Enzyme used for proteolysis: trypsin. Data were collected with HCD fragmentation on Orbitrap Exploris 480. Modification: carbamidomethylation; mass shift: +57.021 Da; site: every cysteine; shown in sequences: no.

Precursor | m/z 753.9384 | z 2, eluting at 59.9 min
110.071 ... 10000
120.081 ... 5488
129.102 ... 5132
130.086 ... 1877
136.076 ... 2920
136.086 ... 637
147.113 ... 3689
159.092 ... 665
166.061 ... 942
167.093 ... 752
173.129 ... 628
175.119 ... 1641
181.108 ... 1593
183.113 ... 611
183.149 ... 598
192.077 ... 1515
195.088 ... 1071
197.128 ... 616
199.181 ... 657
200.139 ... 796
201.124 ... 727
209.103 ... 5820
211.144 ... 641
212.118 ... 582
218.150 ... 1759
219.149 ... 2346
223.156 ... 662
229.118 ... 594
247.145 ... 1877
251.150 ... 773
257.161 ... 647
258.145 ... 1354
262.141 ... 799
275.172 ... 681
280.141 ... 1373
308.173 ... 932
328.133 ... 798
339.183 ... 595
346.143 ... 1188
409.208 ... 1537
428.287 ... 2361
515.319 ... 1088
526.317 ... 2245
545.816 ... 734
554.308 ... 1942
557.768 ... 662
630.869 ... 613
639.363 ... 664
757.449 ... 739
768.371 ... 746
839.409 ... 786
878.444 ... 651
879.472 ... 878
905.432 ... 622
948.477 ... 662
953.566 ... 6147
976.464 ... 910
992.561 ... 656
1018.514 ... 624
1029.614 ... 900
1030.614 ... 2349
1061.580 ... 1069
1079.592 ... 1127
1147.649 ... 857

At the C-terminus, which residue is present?
K (lysine).

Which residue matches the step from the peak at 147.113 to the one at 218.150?
The gap amounts to 71.037; the matching residue is alanine (A) at residue mass 71.037.

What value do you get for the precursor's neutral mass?
It comes to 1505.862 Da, via (m/z − 1.00728) × 2.

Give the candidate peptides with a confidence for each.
{"FVIGHPVEISPLAK": "99%"}

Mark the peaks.
110.071 = immonium H; 120.081 = immonium F; 129.102 = y(1)-18; 130.086 = y(1)-17; 147.113 = y(1); 167.093 = int. GH-28; 183.149 = int. PL-28; 195.088 = int. GH; 197.128 = int. PV; 200.139 = y(2)-18; 201.124 = y(2)-17; 211.144 = int. PL; 218.150 = y(2); 219.149 = a(2); 229.118 = int. VE; 247.145 = b(2); 308.173 = int. IGH; 428.287 = y(4); 515.319 = y(5); 526.317 = a(5); 545.816 = y(10)^2; 554.308 = b(5); 630.869 = y(12)^2; 757.449 = y(7); 879.472 = b(8); 953.566 = y(9); 992.561 = b(9); 1061.580 = b(10)-18; 1079.592 = b(10); 1147.649 = y(11)

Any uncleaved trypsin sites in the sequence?
No, none.